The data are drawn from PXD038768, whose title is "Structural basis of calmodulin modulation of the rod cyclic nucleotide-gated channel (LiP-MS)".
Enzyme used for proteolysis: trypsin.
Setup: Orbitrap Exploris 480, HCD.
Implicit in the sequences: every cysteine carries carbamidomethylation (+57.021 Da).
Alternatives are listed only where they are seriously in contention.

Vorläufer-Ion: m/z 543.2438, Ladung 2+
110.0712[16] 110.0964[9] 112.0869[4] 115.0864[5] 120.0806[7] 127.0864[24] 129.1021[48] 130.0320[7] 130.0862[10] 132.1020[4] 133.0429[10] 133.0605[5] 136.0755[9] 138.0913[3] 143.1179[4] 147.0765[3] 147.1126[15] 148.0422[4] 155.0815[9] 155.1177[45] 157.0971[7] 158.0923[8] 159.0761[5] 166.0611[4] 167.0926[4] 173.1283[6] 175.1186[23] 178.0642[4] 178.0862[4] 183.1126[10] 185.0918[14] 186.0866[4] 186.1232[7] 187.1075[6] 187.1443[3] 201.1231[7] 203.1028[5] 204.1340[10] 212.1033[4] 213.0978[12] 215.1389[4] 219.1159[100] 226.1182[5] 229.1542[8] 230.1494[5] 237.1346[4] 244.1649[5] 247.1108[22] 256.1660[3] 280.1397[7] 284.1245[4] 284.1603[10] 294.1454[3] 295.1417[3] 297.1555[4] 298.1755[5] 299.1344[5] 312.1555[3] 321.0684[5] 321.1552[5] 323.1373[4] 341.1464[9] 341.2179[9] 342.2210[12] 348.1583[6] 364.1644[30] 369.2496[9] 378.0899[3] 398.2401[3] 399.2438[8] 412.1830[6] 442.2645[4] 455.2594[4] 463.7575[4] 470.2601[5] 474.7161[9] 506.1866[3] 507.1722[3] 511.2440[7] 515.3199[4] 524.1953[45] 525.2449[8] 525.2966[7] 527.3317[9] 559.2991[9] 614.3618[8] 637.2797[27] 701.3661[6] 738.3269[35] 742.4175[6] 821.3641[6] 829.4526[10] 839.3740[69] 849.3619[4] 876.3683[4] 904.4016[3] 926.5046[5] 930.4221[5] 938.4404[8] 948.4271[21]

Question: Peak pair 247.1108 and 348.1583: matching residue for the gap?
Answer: The step is 101.0475; threonine (T) has residue mass 101.0477 and matches it.

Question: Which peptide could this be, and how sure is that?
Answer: M[Oxidation]VTTLCCGK
ID confidence: high
Alternatives: none found

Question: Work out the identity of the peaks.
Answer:
- y(1)-H2O, 129.10
- y(1)-NH3, 130.09
- imm C(cam), 133.04
- y(1), 147.11
- b(2)-CH4SO, 183.11
- y(2)-H2O, 186.12
- y(2)-NH3, 187.11
- y(2), 204.13
- a(2), 219.12
- b(2), 247.11
- b(3)-CH4SO, 284.16
- b(3), 348.16
- y(3), 364.16
- internal-CCG, 378.09
- y(4)-H2O, 506.19
- y(4)-NH3, 507.17
- precursor-CH4SO^2, 511.24
- y(4), 524.20
- y(5), 637.28
- y(6), 738.33
- y(7)-H2O, 821.36
- y(7), 839.37
- y(8), 938.44

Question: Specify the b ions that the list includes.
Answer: b2 and b3.

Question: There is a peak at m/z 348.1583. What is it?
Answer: Identity of m/z 348.1583: b(3) - the first 3 residues (MVT), charge 1+.